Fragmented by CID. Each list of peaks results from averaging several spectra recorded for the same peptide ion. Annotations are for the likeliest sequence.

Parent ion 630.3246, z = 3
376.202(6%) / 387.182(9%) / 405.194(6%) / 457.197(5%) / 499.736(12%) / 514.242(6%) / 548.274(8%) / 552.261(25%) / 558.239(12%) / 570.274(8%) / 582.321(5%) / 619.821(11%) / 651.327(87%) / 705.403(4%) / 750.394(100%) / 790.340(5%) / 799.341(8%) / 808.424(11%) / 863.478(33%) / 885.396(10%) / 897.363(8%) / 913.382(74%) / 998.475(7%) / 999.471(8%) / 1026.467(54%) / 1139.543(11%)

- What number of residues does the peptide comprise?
  Number of residues: 16.

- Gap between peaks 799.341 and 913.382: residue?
  The match is asparagine (N): gap 114.041, residue mass 114.043.

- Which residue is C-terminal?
  Lysine (K)

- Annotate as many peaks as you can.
  405.194: y3 +EEK, 552.261: y4 +F, 651.327: y5 +V, 750.394: y6 +V, 863.478: y7 +L, 808.424: y14²⁺, 558.239: b4, 799.341: b7 +PSG, 913.382: b8 +N, 457.197: b8²⁺, 1026.467: b9 +I, 1139.543: b10 +L, 570.274: b10²⁺, 619.821: b11²⁺ +V, 387.182: y3-H2O, 885.396: a8, 998.475: a9, 582.321: int(PSGNIL), 999.471: a9 iso1

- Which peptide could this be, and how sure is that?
  SWFHPSGNILVVFEEK
Conf.: 99%

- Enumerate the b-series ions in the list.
  b4, b7, b8, b9, b10 and b11.

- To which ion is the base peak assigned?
  The ion y6 accounts for m/z 750.394: the last 6 residues (VVFEEK), charge 1+.

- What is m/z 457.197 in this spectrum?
  You are looking at b8²⁺ at m/z 457.197, which corresponds to the first 8 residues (SWFHPSGN), charge 2+.

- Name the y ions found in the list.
  y3, y4, y5, y6, y7 and y14.